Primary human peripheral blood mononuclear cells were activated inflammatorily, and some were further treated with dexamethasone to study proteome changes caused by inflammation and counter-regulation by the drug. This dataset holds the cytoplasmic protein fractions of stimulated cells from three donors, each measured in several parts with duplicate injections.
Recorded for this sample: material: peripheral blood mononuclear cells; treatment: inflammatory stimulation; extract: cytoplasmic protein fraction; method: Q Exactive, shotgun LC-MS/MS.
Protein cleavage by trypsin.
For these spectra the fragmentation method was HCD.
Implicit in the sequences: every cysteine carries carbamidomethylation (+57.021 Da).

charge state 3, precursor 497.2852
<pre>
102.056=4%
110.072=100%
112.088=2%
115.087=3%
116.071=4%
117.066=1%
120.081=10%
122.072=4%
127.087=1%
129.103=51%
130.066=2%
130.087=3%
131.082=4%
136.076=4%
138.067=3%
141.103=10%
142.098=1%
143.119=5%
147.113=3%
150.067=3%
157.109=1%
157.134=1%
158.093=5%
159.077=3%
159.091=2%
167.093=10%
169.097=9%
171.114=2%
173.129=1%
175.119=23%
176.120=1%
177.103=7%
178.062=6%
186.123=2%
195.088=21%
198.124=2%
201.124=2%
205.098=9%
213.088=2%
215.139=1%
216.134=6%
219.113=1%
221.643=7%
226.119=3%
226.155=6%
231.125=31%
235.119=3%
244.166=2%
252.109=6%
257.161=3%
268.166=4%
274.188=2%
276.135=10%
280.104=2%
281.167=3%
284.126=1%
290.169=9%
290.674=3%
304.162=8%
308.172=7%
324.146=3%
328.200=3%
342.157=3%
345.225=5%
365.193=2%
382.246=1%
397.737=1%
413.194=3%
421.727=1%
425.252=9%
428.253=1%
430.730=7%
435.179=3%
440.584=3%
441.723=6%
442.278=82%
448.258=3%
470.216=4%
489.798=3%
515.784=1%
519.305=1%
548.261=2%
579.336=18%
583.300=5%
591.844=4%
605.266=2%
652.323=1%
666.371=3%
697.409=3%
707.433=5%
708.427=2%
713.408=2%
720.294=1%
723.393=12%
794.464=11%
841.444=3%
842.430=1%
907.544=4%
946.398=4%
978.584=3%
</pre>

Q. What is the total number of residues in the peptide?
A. A total of 14 residues.

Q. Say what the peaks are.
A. 110.07 (immonium H), 112.09 (immonium R-NH3), 120.08 (immonium F), 141.10 (int(PA-CO)), 143.12 (a2), 157.11 (y1-H2O), 158.09 (y1-NH3), 167.09 (int(GH-CO)), 169.10 (int(PA)), 171.11 (b2), 173.13 (int(LS-CO)), 175.12 (y1), 177.10 (int(GF-CO)), 195.09 (int(GH)), 198.12 (int(SK-H2O)), 201.12 (int(LS)), 205.10 (int(GF)), 216.13 (int(SK)), 219.11 (int(FA)), 221.64 (y4 2+), 235.12 (int(HP)), 252.11 (int(GHG)), 257.16 (y2-NH3), 268.17 (int(PAV)), 274.19 (y2), 276.14 (int(GFA)), 290.17 (y5 2+), 308.17 (b3), 328.20 (y3-NH3), 342.16 (int(HGF)), 345.23 (y3), 365.19 (b4), 397.74 (y7 2+), 413.19 (int(HGFA)), 425.25 (y4-NH3), 440.58 (y12 3+), 442.28 (y4), 489.80 (y9 2+), 515.78 (b10-H2O 2+), 579.34 (y5), 583.30 (b6), 591.84 (y11 2+), 707.43 (y6), 794.46 (y7), 907.54 (y8), 978.58 (y9)

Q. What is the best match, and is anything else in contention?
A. IGHGFALSKHPAVR
Chance of being right: 0.99